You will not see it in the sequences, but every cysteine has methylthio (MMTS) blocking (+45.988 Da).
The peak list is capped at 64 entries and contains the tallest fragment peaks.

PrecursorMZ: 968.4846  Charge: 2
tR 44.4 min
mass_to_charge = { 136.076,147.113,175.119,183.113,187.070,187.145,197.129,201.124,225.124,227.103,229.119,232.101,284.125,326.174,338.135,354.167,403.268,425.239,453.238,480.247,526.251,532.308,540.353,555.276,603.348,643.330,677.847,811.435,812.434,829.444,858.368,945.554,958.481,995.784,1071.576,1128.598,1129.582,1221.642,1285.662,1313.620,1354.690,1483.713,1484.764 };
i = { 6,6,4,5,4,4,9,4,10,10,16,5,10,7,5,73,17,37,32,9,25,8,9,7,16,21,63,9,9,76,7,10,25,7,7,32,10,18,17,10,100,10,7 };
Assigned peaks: 147.113 = y1; 403.268 = y3; 532.308 = y4; 603.348 = y5; 829.444 = y7; 958.481 = y8; 1071.576 = y9; 1128.598 = y10; 1354.690 = y12; 677.847 = y12^2; 225.124 = b2; 354.167 = b3; 453.238 = b4; 811.435 = y7-H2O; 197.129 = a2; 326.174 = a3; 425.239 = a4; 187.070 = EG internal; 201.124 = EV-CO internal; 227.103 = EP internal; 229.119 = EV internal; 284.125 = PEG internal; 526.251 = PEGLE internal; 555.276 = PEAEK internal; 812.434 = y7-H2O+i
Call: [Gln->pyro-Glu]-QLEVEPEGLEPEAEKQK
Confidence in the match: firm
Also possible: -
Monoisotopic mass: 1934.9473 Da
Precursor error: +3.8 ppm
Explained intensity: 79%
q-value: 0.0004
Protein: Lon protease homolog, mitochondrial (Lonp1, Q8CGK3)
Residues: 207-223
Organism: Mus musculus
Order taken from the database: Q1-L2, P6-E7, P11-E12, K15-Q16

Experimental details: The sample originates from Mus musculus. Sample details: strain: C2C12; material: myoblast cell protein extract; treatment: biotinylated lnc-GD2H RNA pulldown; extract: streptavidin RNA pulldown, excised gel band. Peptides were produced with trypsin as the protease. The data come from Q Exactive.